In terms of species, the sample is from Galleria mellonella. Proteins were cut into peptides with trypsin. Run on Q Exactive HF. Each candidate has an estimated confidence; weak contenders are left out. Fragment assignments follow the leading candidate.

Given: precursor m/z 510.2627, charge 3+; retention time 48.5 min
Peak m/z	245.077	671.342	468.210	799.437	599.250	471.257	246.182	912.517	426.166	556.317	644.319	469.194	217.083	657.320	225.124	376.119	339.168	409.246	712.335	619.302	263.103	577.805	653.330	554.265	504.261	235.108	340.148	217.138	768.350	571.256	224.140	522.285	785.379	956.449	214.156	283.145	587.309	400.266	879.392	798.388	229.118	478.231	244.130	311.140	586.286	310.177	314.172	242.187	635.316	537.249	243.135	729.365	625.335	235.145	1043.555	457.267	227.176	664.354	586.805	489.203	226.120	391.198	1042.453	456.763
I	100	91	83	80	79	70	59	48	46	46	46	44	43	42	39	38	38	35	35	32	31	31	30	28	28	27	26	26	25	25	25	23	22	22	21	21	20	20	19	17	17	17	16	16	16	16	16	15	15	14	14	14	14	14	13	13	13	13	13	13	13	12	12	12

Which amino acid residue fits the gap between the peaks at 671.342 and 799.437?
The gap equals 128.095 and corresponds to lysine (K), which has a residue mass of 128.095.

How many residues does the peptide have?
A total of 12 residues.

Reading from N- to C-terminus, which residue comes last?
Lysine, i.e. K.

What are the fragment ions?
y2 246.182, y3 409.246, y4 556.317, y5 671.342, y6 799.437, y7 912.517, y7^2+ 456.763, y8 1043.555, y8^2+ 522.285, y9^2+ 586.805, y10^2+ 644.319, y5-H2O 653.330, y9-H2O^2+ 577.805, y10-H2O^2+ 635.316, b2-H2O 224.140, b2-NH3 225.124, b3-H2O 339.168, b3-NH3 340.148, b4-H2O 468.210, b4-NH3 469.194, b5-H2O 599.250, b6-H2O 712.335, b8-NH3 956.449, b8-H2O^2+ 478.231, a2 214.156, precursor-H2O^3+ 504.261, internal-DE-CO 217.083, internal-LD 229.118, internal-DF-CO 235.108, internal-LK 242.187, internal-KD 244.130, internal-DE 245.077, internal-DF 263.103, internal-FY-CO 283.145, internal-FY 311.140, internal-DEM 376.119, internal-KDF 391.198, internal-DFY 426.166, internal-LDEM 489.203, internal-KDFY 554.265, y7^2+ isotope 457.267

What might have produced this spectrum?
QLDEMLKDFYVK [99%]

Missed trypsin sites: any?
1 missed: after K7.

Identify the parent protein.
Uncharacterized protein LOC113516465 (LOC113516465, A0A6J1WNJ3), residues 58 to 69 (not unique: other genes encoding it, 1).

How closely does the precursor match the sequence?
m/z calculated: 510.2620. Resulting error: +1.3 ppm.